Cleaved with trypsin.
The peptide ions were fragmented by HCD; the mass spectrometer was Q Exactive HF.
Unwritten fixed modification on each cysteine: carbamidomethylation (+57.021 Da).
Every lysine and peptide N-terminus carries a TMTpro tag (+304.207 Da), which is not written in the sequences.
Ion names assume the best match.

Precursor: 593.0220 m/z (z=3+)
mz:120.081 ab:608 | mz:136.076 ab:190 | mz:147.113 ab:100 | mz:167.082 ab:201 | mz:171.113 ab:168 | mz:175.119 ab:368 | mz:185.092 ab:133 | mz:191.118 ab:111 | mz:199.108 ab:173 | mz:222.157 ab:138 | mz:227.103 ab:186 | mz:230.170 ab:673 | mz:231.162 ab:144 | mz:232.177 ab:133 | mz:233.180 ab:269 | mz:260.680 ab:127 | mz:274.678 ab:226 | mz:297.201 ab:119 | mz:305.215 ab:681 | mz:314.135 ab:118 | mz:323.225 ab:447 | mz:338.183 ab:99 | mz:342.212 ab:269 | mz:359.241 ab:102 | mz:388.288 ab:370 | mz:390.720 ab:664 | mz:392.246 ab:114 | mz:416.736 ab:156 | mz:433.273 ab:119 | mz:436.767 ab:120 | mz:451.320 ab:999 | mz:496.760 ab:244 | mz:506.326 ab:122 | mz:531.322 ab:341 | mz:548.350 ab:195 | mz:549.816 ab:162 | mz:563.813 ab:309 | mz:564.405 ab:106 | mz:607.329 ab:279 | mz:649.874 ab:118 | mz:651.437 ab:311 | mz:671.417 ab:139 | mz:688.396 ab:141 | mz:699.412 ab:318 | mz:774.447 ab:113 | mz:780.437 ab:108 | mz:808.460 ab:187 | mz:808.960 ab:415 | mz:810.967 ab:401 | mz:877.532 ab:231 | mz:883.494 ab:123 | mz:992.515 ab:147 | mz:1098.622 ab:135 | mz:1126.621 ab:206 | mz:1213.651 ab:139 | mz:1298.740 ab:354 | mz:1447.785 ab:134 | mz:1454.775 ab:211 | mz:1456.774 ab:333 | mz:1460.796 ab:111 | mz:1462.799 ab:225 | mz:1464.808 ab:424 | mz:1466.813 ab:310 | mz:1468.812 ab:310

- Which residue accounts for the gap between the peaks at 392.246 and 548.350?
  The peaks are 156.104 apart, matching arginine (R) with residue mass 156.101.

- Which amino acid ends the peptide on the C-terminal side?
  Lysine, K.

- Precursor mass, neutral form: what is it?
  The m/z less the proton mass (1.00728), all multiplied by 3, is 1776.044 Da.

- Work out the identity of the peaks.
  * 451.32 = y1
* 564.41 = y2
* 651.44 = y3
* 877.53 = y5
* 392.25 = b1
* 548.35 = b2
* 274.68 = b2 2+
* 1126.62 = b8
* 563.81 = b8 2+
* 1213.65 = b9
* 607.33 = b9 2+
* 699.41 = b4-NH3
* 883.49 = b6-NH3
* 1098.62 = a8
* 314.14 = internal SPE
* 305.22 = whole tag

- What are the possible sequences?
  SRPAPSPESIK (firm)

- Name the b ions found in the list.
  b1, b2, b8 and b9.

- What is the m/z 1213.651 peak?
  You are looking at b9 at m/z 1213.651, which corresponds to the first 9 residues (SRPAPSPES), charge 1+.